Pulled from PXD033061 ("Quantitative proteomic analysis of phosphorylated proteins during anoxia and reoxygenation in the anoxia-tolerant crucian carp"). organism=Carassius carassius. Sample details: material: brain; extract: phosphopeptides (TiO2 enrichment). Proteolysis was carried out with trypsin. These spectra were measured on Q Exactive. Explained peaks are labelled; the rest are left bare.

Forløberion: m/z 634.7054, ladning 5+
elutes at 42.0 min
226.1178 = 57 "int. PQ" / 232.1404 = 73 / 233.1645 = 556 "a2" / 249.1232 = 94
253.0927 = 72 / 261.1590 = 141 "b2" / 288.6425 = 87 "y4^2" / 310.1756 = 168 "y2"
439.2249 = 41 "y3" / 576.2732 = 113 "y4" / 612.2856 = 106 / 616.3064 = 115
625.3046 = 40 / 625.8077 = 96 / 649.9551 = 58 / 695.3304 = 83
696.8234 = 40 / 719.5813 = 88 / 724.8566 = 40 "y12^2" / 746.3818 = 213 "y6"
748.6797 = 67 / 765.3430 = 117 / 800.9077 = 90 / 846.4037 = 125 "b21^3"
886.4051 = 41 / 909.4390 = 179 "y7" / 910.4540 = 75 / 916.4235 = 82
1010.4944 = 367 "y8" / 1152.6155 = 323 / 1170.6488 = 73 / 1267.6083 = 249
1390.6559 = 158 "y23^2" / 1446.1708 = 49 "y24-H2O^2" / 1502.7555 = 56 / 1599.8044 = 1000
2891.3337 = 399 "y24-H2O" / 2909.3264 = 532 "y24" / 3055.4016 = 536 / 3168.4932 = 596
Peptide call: LFENEKESEDKEDKPQNVTYLGHEYK, probability 0.90
PTMs: none
Molecular formula: C139H209N35O50
Calculated monoisotopic mass: 3168.4888 Da
Precursor error: +0.6 ppm
Order taken from the database: L1-F2, N4-K14, P15-V18, Y25-K26